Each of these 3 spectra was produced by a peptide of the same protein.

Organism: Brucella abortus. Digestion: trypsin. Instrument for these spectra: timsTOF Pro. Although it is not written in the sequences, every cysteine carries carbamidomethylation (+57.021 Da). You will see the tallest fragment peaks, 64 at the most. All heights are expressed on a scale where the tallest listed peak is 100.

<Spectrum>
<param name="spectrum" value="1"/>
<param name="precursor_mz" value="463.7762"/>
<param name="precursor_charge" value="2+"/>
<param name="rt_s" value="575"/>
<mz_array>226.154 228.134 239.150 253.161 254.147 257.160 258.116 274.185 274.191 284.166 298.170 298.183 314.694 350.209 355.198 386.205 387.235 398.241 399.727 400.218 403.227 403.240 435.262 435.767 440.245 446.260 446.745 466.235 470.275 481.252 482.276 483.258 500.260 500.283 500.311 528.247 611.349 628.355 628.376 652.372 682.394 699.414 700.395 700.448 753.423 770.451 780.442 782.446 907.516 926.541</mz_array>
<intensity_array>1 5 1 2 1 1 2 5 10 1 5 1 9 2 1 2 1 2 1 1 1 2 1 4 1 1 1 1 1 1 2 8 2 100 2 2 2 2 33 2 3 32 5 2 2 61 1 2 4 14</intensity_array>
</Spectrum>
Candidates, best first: {"GVAAKPEVR": "99%"}
Fragment annotation: 500.283 = y4; 770.451 = y7; 628.376 = y5; 699.414 = y6; 926.541 = p; 314.694 = y5++; 483.258 = y4-NH3; 228.134 = b3; 274.185 = y2; 682.394 = y6-NH3; 753.423 = y7-NH3; 350.209 = y6++; 386.205 = y3-NH3; 482.276 = y4-H2O; 611.349 = y5-NH3; 435.262 = y8++; 257.160 = y2-NH3; 254.147 = b6-NH3++; 355.198 = internal KPE; 226.154 = internal KP; 403.227 = y3

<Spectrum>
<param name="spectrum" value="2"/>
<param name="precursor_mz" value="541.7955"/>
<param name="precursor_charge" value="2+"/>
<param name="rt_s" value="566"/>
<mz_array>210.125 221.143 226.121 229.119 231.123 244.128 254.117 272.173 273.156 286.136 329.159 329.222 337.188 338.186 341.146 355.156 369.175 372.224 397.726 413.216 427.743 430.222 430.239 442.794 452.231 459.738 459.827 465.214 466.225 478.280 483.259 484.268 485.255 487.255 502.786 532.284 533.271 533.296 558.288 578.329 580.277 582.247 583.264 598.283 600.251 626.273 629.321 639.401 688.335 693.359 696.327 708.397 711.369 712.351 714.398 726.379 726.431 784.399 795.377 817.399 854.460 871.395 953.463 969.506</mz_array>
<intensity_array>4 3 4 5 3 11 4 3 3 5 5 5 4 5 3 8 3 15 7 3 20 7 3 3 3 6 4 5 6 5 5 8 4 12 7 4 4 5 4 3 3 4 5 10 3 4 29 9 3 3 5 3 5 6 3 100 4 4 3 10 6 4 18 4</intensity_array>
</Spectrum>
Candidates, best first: {"IDKPAADPQK": "99%"}
Fragment annotation: 726.379 = y7; 629.321 = y6; 427.743 = y8++; 372.224 = y3; 487.255 = y4; 244.128 = internal DK; 459.738 = b9-H2O++; 854.460 = y8; 711.369 = b7; 329.222 = a3; 229.119 = b2; 969.506 = y9; 226.121 = internal PQ; 558.288 = y5; 485.255 = y9++; 341.146 = internal DPQ; 693.359 = b7-H2O; 580.277 = internal PAADPQ; 578.329 = b6-H2O

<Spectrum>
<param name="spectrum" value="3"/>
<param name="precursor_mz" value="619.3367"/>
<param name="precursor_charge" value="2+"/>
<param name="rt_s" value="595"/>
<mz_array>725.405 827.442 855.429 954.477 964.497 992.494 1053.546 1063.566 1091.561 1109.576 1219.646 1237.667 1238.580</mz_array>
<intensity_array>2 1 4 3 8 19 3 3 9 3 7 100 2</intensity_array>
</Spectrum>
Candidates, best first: {"ALVNDRGEHVK": "99%"}
Fragment annotation: 1237.667 = p; 992.494 = b9; 1091.561 = b10; 964.497 = a9; 855.429 = b8; 1053.546 = y9; 1063.566 = a10; 954.477 = y8; 725.405 = y6; 827.442 = a8

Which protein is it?
Translation initiation factor IF-2 (infB, Q57AA0).

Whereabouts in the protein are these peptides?
GVAAKPEVR (313-321), IDKPAADPQK (568-577), ALVNDRGEHVK (676-686).

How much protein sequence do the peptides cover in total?
30 out of 959 residues (3%).